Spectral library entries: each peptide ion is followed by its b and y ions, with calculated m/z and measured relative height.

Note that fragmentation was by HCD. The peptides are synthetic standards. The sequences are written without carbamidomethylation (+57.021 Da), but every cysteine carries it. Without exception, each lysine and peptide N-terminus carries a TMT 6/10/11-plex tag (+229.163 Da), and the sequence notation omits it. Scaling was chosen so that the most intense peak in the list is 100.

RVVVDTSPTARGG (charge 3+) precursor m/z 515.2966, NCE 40
133.061 5 y2
193.639 19 b1++
243.174 8 b2++
279.653 21 y6++
289.162 5 y3
292.708 12 b3++
342.242 9 b4++
360.199 13 y4
386.271 6 b1
399.755 100 b5++
450.279 15 b6++
461.247 28 y5
493.795 29 b7++
558.299 69 y6
592.845 11 b9++
628.364 4 b10++
645.331 24 y7
683.477 3 b4
746.379 37 y8
798.503 9 b5
861.406 13 y9
899.551 3 b6
960.474 3 y10

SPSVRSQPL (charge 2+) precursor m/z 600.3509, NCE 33
132.102 1 y1
229.155 2 y2
300.677 1 y5++
317.202 2 b1
357.213 1 y3
378.732 1 b5++
422.248 1 b6++
442.253 1 y8++
486.277 1 b7++
501.287 1 b3
534.804 1 b8++
600.346 100 y5
699.415 1 y6
786.447 1 y7
843.489 1 b6
883.500 1 y8
971.547 1 b7

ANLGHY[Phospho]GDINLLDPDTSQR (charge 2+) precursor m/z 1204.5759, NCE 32
175.119 5 y1
303.178 2 y2
390.210 2 y3
415.250 7 b2
491.257 23 y4
528.334 7 b3
585.356 7 b4
682.814 2 b10++
703.337 100 y6
722.415 8 b5
818.364 6 y7
931.448 3 y8
965.444 5 b6
1044.532 2 y9
1054.476 2 y18++
1137.493 12 b8
1158.575 2 y10
1250.577 3 b9
1271.659 6 y11
1364.620 2 b10
1443.707 2 y13
1477.704 2 b11
1590.788 3 b12
1686.737 1 y14
1705.815 22 b13

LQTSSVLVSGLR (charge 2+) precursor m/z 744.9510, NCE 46
175.119 100 y1
288.203 9 y2
343.254 72 b1
345.224 13 y3
432.257 18 y4
471.313 47 b2
531.325 9 y5
572.361 21 b3
644.409 10 y6
659.393 31 b4
743.477 8 y7
746.425 84 b5
830.509 11 y8
845.493 50 b6
917.541 13 y9
958.577 21 b7
1018.589 13 y10
1057.646 4 b8
1146.648 12 y11

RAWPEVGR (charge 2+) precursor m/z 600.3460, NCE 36
175.119 92 y1
232.140 12 y2
331.209 100 y3
370.724 4 b4++
386.271 40 b1
435.245 40 b5++
457.308 8 b2
484.779 10 b6++
557.304 28 y5
643.388 17 b3
743.383 21 y6
814.421 65 y7
869.483 75 b5
968.552 8 b6
1025.573 52 b7

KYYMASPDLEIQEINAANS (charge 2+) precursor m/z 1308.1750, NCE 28
476.210 14 y5
587.428 14 b1
589.294 5 y6
750.491 5 b2
764.418 9 b9++
828.939 36 b10++
846.395 9 y8
885.481 32 b11++
913.555 9 b3
949.510 36 b12++
959.479 5 y9
1014.032 100 b13++
1044.595 14 b4
1070.574 55 b14++
1115.632 18 b5
1127.595 50 b15++
1163.114 73 b16++
1198.632 32 b17++
1202.664 41 b6
1255.654 9 b18++
1413.686 5 y13
1414.744 18 b8
1527.828 5 b9
1656.871 9 b10
1769.955 5 b11

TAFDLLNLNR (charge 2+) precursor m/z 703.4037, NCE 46
175.119 32 y1
289.162 6 y2
331.218 19 b1
402.255 24 b2
516.289 5 y4
549.323 9 b3
629.373 4 y5
664.350 100 b4
742.457 27 y6
777.434 32 b5
857.484 3 y7
890.518 7 b6
1004.552 6 y8
1075.589 4 y9

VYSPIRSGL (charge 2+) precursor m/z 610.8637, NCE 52
132.102 19 y1
189.123 16 y2
276.155 4 y3
329.239 100 b1
432.257 10 y4
492.302 78 b2
545.341 2 y5
579.334 98 b3
642.393 7 y6
676.387 3 b4
729.425 3 y7
789.471 3 b5
892.489 3 y8

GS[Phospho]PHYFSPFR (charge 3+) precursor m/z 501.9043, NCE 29
175.119 19 y1
287.192 4 b1
344.654 96 b4++
408.706 3 y6++
419.240 15 y3
426.186 24 b5++
454.190 45 b2
477.235 43 y7++
499.720 7 b6++
506.272 38 y4
525.761 90 y8++
543.236 6 b7++
653.341 84 y5
688.302 7 b4
816.404 100 y6
953.463 2 y7

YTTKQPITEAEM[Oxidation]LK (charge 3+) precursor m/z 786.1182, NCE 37
376.276 58 y1
393.234 21 b1
476.797 30 b4++
489.360 25 y2
494.281 10 b2
540.826 100 b5++
589.353 19 b6++
595.329 8 b3
636.395 5 y3
645.895 43 b7++
696.419 23 b8++
760.940 41 b9++
765.438 31 y4
796.458 32 b10++
836.475 4 y5
860.980 29 b11++
881.513 2 y11++
932.037 3 y12++
934.497 2 b12++
952.587 9 b4
965.518 3 y6
982.561 3 y13++
991.039 3 b13++
1066.565 6 y7
1080.645 18 b5
1276.702 5 y9
1290.782 3 b7
1520.872 3 b9
1981.072 2 b13

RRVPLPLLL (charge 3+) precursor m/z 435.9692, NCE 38
132.102 30 y1
245.186 12 y2
271.690 3 b2++
321.224 4 b3++
369.750 7 b4++
386.271 1 b1
426.292 75 b5++
460.818 10 y8++
474.819 91 b6++
531.361 100 b7++
542.372 1 b2
587.903 9 b8++
641.441 1 b3
851.578 2 b5
948.630 2 b6
1061.714 2 b7

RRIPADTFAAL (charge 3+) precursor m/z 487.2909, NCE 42
132.102 39 y1
203.139 12 y2
271.690 2 b2++
328.232 1 b3++
386.271 2 b1
412.277 6 b5++
469.790 100 b6++
520.314 22 b7++
542.372 1 b2
593.848 23 b8++
629.367 9 b9++